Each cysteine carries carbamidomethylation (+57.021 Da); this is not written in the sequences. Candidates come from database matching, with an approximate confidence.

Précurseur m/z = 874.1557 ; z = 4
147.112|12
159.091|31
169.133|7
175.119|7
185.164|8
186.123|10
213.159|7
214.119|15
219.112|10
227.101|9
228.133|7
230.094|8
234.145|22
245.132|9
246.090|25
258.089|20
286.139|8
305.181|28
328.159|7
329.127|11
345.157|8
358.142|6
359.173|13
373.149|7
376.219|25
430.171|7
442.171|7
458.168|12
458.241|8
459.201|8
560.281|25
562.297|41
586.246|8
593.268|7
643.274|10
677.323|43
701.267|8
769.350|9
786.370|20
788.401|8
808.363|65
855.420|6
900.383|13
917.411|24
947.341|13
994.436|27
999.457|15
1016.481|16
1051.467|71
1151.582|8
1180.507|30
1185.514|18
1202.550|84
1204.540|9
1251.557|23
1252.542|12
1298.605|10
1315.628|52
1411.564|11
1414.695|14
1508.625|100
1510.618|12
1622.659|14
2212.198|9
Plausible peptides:
1. FALNNPEMVEGLVLMNVNPCAEGWMDWAASK [firm, 99%]
Mods: only the fixed ones
Error: -1.1 ppm
Intensity explained: 90%
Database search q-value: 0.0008
Residues the ladder does not order: F1-A2, L3-N5, P6-E7, E10-G11, L14-V17
Matched peaks:
  147.112 y1
  159.091 immonium W
  185.164 internal LV-CO
  186.123 internal NV-CO
  213.159 internal LV
  214.119 internal NV
  219.112 b2
  227.101 internal PE
  228.133 internal LN
  230.094 internal PC-CO
  234.145 y2
  245.132 internal LM
  246.090 internal MN
  258.089 internal PC
  286.139 internal VEG
  305.181 y3
  328.159 internal NVN
  329.127 internal PCA
  345.157 internal MNV
  358.142 internal PEM
  359.173 internal LMN
  373.149 internal EGW
  376.219 y4
  458.168 internal PCAE
  458.241 internal VLMN
  459.201 internal MNVN
  560.281 b5
  562.297 y5
  643.274 internal PEMVEG
  677.323 y6
  701.267 internal PCAEGW
  769.350 b7-NH3
  786.370 b7
  808.363 y7
  900.383 b8-NH3
  917.411 b8
  994.436 y8
  999.457 b9-NH3
  1016.481 b9
  1051.467 y9
  1180.507 y10
  1185.514 b11-NH3
  1202.550 b11
  1251.557 y11
  1298.605 b12-NH3
  1315.628 b12
  1411.564 y12
  1414.695 b13
  1508.625 y13
  1622.659 y14

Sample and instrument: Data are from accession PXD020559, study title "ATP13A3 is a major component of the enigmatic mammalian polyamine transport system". Organism of origin: Cricetulus griseus. Recorded for this sample: strain: CHO cells; material: cells; extract: membrane fraction. Protein cleavage by trypsin. Measurements were performed with Q Exactive HF as the instrument. The software merged each recognised isotope cluster into one peak at charge 1.